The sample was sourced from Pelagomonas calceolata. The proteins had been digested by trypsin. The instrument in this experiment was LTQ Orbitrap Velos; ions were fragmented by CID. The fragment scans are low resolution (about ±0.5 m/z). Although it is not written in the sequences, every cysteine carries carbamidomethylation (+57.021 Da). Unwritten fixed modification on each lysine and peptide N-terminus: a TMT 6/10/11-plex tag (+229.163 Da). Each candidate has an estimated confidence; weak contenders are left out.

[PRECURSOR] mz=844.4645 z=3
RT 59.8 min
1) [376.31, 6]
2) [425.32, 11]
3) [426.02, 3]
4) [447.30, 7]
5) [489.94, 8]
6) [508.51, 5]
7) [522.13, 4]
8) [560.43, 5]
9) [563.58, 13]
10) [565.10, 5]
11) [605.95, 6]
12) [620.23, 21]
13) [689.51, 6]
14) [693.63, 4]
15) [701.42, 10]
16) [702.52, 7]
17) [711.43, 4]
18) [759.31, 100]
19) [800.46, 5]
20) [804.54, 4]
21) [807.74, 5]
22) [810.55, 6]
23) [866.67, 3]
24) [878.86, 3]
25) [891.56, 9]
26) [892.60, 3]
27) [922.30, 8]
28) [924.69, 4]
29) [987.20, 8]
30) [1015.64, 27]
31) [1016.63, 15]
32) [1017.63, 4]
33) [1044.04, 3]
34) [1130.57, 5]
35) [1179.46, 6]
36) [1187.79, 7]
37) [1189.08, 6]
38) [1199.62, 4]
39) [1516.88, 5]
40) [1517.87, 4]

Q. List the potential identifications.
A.
1. KFDEFLYDPNDELAK: 90%

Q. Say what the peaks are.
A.
376.31 y1
425.32 b3++
447.30 y2
489.94 b4++
508.51 y7++
560.43 y3
563.58 b5++
620.23 b6++
689.51 y4
701.42 b7++
759.31 b8++
804.54 y5
807.74 b9++
1015.64 y7
1016.63 y7 M+1
1130.57 y8
1516.88 b8
1517.87 b8 M+1